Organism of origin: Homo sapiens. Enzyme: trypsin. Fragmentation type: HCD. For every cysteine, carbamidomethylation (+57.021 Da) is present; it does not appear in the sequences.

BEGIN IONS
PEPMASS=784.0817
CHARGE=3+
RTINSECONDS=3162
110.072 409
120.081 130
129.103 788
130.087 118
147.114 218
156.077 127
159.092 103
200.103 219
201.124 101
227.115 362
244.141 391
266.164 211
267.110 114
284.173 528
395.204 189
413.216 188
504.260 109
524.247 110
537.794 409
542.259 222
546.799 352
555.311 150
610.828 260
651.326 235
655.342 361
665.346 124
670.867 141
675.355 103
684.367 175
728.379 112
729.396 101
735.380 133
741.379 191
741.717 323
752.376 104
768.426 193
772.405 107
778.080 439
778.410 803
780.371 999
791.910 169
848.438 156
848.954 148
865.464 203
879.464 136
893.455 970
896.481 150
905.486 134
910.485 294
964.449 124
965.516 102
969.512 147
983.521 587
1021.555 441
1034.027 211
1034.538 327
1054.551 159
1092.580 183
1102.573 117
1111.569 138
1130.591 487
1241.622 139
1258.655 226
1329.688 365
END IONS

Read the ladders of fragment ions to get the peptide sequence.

The precursor at m/z 784.0817, charge 3+, has a neutral mass of 2349.223 Da.

Reading the y ions from the C-terminus, with water plus a proton (19.018) as the start:
y1 147.114: +128.096 = K
y2 284.173: +137.059 = H
y3 413.216: +129.043 = E
y4 542.259: +129.043 = E
y5 655.342: +113.083 = L/I
y6 768.426: +113.084 = L/I
y7 896.481: +128.055 = Q
y8 983.521: +87.040 = S
y9 1130.591: +147.070 = F
y10 1258.655: +128.064 = Q
y11 1329.688: +71.033 = A
From the end of the y ladder to the whole peptide (MH+): 1020.54 = a stretch of undetermined residues

With a proton (1.007) as the starting point, the b ladder from the N-terminus reads:
b2 244.141: +243.134 = a gap consistent with D + K, or R + S
b4 504.260: +260.119 = a gap consistent with L/I + M(+15.99), or P + Y
b5 651.326: +147.066 = F
b6 780.371: +129.045 = E
b7 893.455: +113.084 = L/I
b8 1021.555: +128.100 = K
b9 1092.580: +71.025 = A

From these steps alone: <gap 243.134><gap 260.119>FELKAQFSQLLEEHK. Any L could be I.

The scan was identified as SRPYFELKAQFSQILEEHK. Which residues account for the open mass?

The gap of 243.134 is SR, calculated 243.133.
The gap of 260.119 is PY, calculated 260.116.
The whole peptide comes to 2349.212 Da, against 2349.223 measured.

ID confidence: almost certain, 99%
Ion assignments: 780.37 b6, 893.46 b7, 778.41 p-NH3³⁺, 129.10 y1-H2O, 983.52 y8, 284.17 y2, 1130.59 y9, 1021.56 b8, 778.08 p-H2O³⁺, 110.07 Imm-H, 537.79 b9-H2O²⁺, 244.14 b2, 1329.69 y11, 227.12 b2-NH3, 655.34 y5, 546.80 b9²⁺, 610.83 b10²⁺, 651.33 b5, 1258.66 y10, 542.26 y4, 200.10 internal AQ, 147.11 y1, 266.16 y2-H2O, 1034.03 b17²⁺, 865.46 a7, 768.43 y6, 395.20 y3-H2O, 413.22 y3, 1092.58 b9, 684.37 b11²⁺, 791.91 b13²⁺, 848.44 b14²⁺, 896.48 y7, 969.51 b16²⁺, 1241.62 y10-NH3, 879.46 y7-NH3, 120.08 Imm-F, 665.35 y11²⁺, 130.09 y1-NH3, 1102.57 b18²⁺, 267.11 internal EH, 524.25 y4-H2O, 504.26 b4, 752.38 a6, 675.36 b11-H2O²⁺, 965.52 y8-H2O, 729.40 y12²⁺